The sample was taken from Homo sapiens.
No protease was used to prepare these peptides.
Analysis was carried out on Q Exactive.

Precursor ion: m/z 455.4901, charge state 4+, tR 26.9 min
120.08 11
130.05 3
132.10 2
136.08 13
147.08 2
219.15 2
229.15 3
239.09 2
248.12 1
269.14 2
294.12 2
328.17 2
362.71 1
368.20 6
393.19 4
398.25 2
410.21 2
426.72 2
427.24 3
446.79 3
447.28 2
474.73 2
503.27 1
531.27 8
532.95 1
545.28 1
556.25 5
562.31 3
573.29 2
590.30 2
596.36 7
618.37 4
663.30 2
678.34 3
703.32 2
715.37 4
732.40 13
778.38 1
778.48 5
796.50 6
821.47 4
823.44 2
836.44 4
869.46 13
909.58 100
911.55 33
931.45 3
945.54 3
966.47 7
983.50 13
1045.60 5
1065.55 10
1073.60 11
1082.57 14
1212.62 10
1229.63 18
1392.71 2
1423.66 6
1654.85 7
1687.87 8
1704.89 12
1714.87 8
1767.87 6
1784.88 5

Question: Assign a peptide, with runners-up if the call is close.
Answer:
1. NGRVYFVNHNTRITQ (confident)

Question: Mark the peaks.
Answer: 130.05 y1-NH3 | 136.08 Y immonium | 147.08 y1 | 248.12 y2 | 328.17 b3 | 410.21 b4-NH3 | 426.72 y7-NH3²⁺ | 427.24 b4 | 562.31 a5 | 573.29 b5-NH3 | 590.30 b5 | 618.37 y5 | 715.37 y6-NH3 | 732.40 y6 | 836.44 b7 | 869.46 y7 | 966.47 y8-NH3 | 983.50 y8 | 1065.55 y9-NH3 | 1082.57 y9 | 1212.62 y10-NH3 | 1229.63 y10 | 1392.71 y11 | 1654.85 b14-H2O | 1687.87 y14-NH3 | 1704.89 y14

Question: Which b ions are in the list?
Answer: b3, b4, b5 and b7.

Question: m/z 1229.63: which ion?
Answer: At m/z 1229.63 the ion is y10, which denotes the last 10 residues (FVNHNTRITQ), charge 1+.

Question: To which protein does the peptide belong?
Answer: E3 ubiquitin-protein ligase Itchy homolog (ITCH, Q96J02), residues 451 to 465.